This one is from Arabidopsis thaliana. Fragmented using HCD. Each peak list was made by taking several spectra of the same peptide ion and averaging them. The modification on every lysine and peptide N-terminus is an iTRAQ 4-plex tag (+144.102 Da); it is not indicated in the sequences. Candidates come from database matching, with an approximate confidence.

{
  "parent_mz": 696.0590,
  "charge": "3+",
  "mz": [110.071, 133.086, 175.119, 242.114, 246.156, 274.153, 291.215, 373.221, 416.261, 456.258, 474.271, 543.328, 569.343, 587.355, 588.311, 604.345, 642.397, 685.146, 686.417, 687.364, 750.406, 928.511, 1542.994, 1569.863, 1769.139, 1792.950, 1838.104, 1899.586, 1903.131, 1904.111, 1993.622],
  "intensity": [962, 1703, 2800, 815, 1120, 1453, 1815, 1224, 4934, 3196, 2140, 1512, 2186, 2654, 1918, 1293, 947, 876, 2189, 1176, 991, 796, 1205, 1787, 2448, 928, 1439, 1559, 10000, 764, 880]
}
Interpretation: EVTIVNTGTVLQVGDGIAR
Conf.: 0.99
Monoisotopic mass: 2085.1552 Da; Intensity explained: 48%; Backbone bonds with an ion: 11 of 18; Source protein: ATP synthase subunit alpha, chloroplastic (atpA, P56757); Order taken from the database: N6-V10, L11-Q12, G14-D15, G16-I17
Peaks accounted for:
- 175.119: y1
- 246.156: y2
- 274.153: b1
- 373.221: b2
- 416.261: y4
- 456.258: b3-H2O
- 474.271: b3
- 569.343: b4-H2O
- 587.355: b4
- 588.311: y6
- 686.417: b5
- 687.364: y7
- 750.406: y15 2+
- 928.511: y9